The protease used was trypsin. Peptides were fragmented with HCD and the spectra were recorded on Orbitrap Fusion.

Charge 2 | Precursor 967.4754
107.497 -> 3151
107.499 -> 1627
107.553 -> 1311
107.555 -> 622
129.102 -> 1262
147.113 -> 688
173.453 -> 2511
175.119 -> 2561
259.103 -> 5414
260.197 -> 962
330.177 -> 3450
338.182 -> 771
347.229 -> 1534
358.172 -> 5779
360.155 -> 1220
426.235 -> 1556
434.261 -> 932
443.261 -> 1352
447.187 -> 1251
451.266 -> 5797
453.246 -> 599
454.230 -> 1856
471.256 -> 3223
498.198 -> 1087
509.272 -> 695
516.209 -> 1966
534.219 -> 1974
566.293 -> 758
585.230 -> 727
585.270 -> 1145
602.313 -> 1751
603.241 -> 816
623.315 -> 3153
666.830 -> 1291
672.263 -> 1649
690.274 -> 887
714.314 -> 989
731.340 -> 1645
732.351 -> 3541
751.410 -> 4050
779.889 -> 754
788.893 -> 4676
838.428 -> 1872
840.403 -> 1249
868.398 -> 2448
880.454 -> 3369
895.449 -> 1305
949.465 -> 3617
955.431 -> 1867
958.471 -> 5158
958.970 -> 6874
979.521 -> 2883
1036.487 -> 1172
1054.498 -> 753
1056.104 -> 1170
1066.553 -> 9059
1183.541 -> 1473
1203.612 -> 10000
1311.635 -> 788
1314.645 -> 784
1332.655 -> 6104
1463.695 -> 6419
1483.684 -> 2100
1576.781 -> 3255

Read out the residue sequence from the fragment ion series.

The precursor ion (m/z 967.4754, charge 2+) has a neutral mass of 1932.936 Da.

y-ion series, C-terminus onward, starting at 19.018 (water plus a proton):
y1 175.119: +156.101 = R
y2 338.182: +163.063 = Y
y3 451.266: +113.084 = L/I
y4 566.293: +115.027 = D
y5 623.315: +57.022 = G
y6 751.410: +128.095 = K
y7 880.454: +129.044 = E
y8 979.521: +99.067 = V
y9 1066.553: +87.032 = S
y10 1203.612: +137.059 = H
y11 1332.655: +129.043 = E
y12 1463.695: +131.040 = M
y13 1576.781: +113.086 = L/I
Subtracting the last y ion from MH+: 357.16 = residues not identified by this step

b series (read from the N-terminus; start 1.007, a proton):
b 259.103: +258.096 = a mass that would fit E + E
b 358.172: +99.069 = V
b 471.256: +113.084 = L/I
b 731.340: +260.084 = maybe E + M; order not shown
b 868.398: +137.058 = H
b 955.431: +87.033 = S
b 1054.498: +99.067 = V
b 1183.541: +129.043 = E
b 1311.635: +128.094 = K
b 1483.684: +172.049 = maybe D + G; order not shown
Delta mass, final b ion to full peptide (MH+ minus water): 432.25 = residues not identified by this step

So far the sequence reads [258.096 Da]VLMEHSVEKGDLYR, with masses in place of the unread parts. I and L are not distinguished.

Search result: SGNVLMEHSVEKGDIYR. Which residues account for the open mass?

SGN accounts for the 258.096 gap (calc. 258.096).
Whole peptide: calculated 1932.936 Da, measured 1932.936.

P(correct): 99%
Fragment ions: 175.12 [y1] | 338.18 [y2] | 451.27 [y3] | 566.29 [y4] | 623.32 [y5] | 751.41 [y6] | 880.45 [y7] | 979.52 [y8] | 1066.55 [y9] | 1203.61 [y10] | 602.31 [y10(2+)] | 1332.66 [y11] | 666.83 [y11(2+)] | 1463.70 [y12] | 732.35 [y12(2+)] | 1576.78 [y13] | 788.89 [y13(2+)] | 838.43 [y14(2+)] | 895.45 [y15(2+)] | 259.10 [b3] | 358.17 [b4] | 471.26 [b5] | 731.34 [b7] | 868.40 [b8] | 955.43 [b9] | 1054.50 [b10] | 1183.54 [b11] | 1311.64 [b12] | 1483.68 [b14] | 1314.65 [y11-H2O] | 779.89 [y13-H2O(2+)] | 453.25 [b5-H2O] | 454.23 [b5-NH3] | 585.27 [b6-NH3] | 714.31 [b7-NH3] | 1036.49 [b10-H2O] | 330.18 [a4] | 443.26 [a5] | 840.40 [a8] | 958.47 [parent-H2O(2+)] | 958.97 [parent-NH3(2+)]